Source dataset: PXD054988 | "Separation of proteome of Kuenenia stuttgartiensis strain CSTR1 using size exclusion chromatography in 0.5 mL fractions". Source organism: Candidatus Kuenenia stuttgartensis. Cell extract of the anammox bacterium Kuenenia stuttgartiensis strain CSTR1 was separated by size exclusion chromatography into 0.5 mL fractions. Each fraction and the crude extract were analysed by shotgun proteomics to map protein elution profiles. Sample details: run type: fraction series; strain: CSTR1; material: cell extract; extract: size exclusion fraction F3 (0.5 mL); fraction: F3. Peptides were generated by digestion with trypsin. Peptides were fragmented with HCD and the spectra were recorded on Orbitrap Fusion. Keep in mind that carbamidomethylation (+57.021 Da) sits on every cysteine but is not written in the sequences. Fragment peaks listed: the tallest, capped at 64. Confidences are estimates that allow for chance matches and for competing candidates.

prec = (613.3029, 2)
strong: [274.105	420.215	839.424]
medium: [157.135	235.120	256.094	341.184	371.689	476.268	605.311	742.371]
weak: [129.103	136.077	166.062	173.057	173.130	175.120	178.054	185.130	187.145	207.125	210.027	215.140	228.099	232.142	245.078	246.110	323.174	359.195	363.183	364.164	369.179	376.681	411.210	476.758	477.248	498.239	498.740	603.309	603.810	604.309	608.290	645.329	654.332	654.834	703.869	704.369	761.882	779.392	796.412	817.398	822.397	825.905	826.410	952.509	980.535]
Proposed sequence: GDTIPHEIMGR
ID confidence: 99%
Modified residues: none
Precursor mass error: -0.7 ppm
Share of listed intensity explained: 80%
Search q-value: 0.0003
Precursor neutral mass: 1224.591 Da
Stretches of unproven order: G1-D2
Fragment matches: 175.120: y1 | 232.142: y2 | 363.183: y3 | 476.268: y4 | 605.311: y5 | 742.371: y6 | 371.689: y6(2+) | 839.424: y7 | 420.215: y7(2+) | 952.509: y8 | 476.758: y8(2+) | 173.057: b2 | 274.105: b3 | 822.397: y7-17 | 411.210: y7-18(2+) | 256.094: b3-18 | 369.179: b4-18 | 246.110: a3 | 187.145: TI-28 internal | 207.125: PH-28 internal | 215.140: TI internal | 235.120: PH internal | 364.164: PHE internal | 477.248: IPHE internal | 608.290: PHEIM internal